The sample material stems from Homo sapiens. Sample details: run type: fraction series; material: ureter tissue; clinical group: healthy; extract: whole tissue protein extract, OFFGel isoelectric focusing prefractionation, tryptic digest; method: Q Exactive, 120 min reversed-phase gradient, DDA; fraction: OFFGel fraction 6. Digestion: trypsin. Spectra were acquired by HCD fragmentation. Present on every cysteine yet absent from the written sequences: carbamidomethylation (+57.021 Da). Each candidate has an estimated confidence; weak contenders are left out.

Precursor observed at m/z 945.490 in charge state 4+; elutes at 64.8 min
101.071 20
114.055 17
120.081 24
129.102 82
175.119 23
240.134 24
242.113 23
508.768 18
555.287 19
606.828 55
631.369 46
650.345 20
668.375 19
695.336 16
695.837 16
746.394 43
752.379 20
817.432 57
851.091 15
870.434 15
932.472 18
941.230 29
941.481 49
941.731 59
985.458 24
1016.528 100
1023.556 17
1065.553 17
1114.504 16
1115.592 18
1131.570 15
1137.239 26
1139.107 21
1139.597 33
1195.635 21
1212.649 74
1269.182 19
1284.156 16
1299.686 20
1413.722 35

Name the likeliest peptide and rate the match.
[+42.0106]-AQKGQLSDDEKFLFVDKNFINSPVAQADWAAKR
Estimated confidence: 99%

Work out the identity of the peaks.
101.07: imm. Q; 114.06: b1; 120.08: imm. F; 175.12: y1; 242.11: b2; 508.77: y9++; 555.29: b5; 606.83: y11++; 631.37: y5; 650.35: y12++; 668.38: b6; 695.34: b12++; 695.84: b12++ isotope; 746.39: y6; 817.43: y7; 870.43: b8; 941.23: p-NH3++++; 941.48: p-NH3++++ isotope; 941.73: p-NH3++++ 2nd isotope; 985.46: b9; 1016.53: y9; 1065.55: y19++; 1114.50: b10; 1115.59: y10; 1137.24: y30+++; 1195.64: y21++; 1212.65: y11; 1299.69: y12; 1413.72: y13

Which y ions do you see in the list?
y1, y5, y6, y7, y9, y10, y11, y12, y13, y19, y21 and y30.

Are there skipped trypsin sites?
Total missed: 4 (after K3, K11, K17 and K32).

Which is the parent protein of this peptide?
Myosin-11 (MYH11, P35749), residues 2 to 34.

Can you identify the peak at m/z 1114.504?
The ion observed at m/z 1114.504 is b10. It represents the first 10 residues (AQKGQLSDDE), charge 1+.